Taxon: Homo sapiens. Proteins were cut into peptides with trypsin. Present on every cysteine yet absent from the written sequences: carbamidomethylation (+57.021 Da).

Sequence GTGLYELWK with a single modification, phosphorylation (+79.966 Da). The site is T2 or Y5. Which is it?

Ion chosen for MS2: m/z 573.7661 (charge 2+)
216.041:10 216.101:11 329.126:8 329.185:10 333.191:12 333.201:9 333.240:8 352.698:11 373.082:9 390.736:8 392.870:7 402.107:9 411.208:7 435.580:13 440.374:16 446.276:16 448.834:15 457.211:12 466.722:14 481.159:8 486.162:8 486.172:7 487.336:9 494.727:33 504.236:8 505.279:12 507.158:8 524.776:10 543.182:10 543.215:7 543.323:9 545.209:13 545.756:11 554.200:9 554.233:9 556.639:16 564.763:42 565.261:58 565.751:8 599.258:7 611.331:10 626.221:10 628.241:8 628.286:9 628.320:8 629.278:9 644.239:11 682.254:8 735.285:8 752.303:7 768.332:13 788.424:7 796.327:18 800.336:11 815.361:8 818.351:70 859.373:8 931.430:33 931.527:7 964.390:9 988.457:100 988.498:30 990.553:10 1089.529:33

The ions y5 at 818.351, y6 at 931.430 and y7 at 988.457 fit Y5 and not T2. The modification is placed on Y5, which gives GTGLY(+79.97)ELWK.

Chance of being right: 0.99
Fragment annotation: 216.041 -> Imm-Y(ph), 216.101 -> b3, 329.185 -> b4, 333.191 -> y2, 373.082 -> int(Y(+79.97)E), 446.276 -> y3, 457.211 -> y6-H2O(2+), 486.162 -> int(LY(+79.97)E), 494.727 -> y7(2+), 524.776 -> precursor-H3PO4(2+), 543.182 -> int(GLY(+79.97)E), 554.200 -> b5-H2O, 564.763 -> precursor-H2O(2+), 565.261 -> precursor-NH3(2+), 796.327 -> b7-H2O, 800.336 -> y5-H2O, 818.351 -> y5, 931.430 -> y6, 988.457 -> y7